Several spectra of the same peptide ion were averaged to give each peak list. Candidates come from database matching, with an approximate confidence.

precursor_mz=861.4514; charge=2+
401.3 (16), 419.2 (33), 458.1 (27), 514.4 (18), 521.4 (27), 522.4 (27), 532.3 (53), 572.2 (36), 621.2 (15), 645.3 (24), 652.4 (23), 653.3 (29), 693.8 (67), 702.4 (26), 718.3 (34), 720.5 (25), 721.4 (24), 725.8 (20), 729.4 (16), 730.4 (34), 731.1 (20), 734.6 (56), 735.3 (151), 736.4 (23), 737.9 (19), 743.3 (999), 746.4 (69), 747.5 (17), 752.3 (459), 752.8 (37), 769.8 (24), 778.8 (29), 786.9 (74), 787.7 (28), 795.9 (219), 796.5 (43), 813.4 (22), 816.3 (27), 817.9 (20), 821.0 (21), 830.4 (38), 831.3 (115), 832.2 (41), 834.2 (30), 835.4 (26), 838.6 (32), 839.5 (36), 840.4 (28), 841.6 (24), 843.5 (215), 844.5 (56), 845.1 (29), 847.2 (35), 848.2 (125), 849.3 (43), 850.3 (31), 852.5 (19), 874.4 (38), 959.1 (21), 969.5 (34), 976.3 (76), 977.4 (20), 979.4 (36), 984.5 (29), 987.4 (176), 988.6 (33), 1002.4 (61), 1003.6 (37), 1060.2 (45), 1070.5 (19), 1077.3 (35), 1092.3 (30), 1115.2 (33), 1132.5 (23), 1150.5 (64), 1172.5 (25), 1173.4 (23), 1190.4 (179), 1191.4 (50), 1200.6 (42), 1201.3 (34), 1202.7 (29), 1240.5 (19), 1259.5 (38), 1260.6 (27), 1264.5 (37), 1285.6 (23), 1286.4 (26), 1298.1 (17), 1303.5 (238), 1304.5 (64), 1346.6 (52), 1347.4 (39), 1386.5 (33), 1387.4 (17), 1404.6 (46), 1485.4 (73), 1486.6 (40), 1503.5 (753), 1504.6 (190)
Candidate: NDDLNYIQTLLTVSL, very high, 99%
Modifications: none
Elemental formula: C76H124N18O27
Explained intensity: 43%
Bonds covered: 10 of 14
Organism: Gallus gallus
Stretches of unproven order: N1-L4, S14-L15
Matched peaks:
419.2 → y4
458.1 → b4
532.3 → y5
572.2 → b5
645.3 → y6
735.3 → b6
736.4 → b6 13C
746.4 → y7
747.5 → y7 13C
831.3 → b7-NH3
832.2 → b7-NH3 13C
848.2 → b7
849.3 → b7 13C
874.4 → y8
969.5 → y9-H2O
976.3 → b8
977.4 → b8 13C
987.4 → y9
988.6 → y9 13C
1077.3 → b9
1132.5 → y10-H2O
1150.5 → y10
1172.5 → b10-H2O
1190.4 → b10
1191.4 → b10 13C
1264.5 → y11
1286.4 → b11-NH3
1303.5 → b11
1304.5 → b11 13C
1386.5 → b12-H2O
1387.4 → b12-H2O 13C
1404.6 → b12
1503.5 → b13
1504.6 → b13 13C

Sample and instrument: Organism of origin: Gallus gallus. Peptides were fragmented with CID. Low-resolution MS/MS; allow 0.5 m/z on fragment masses.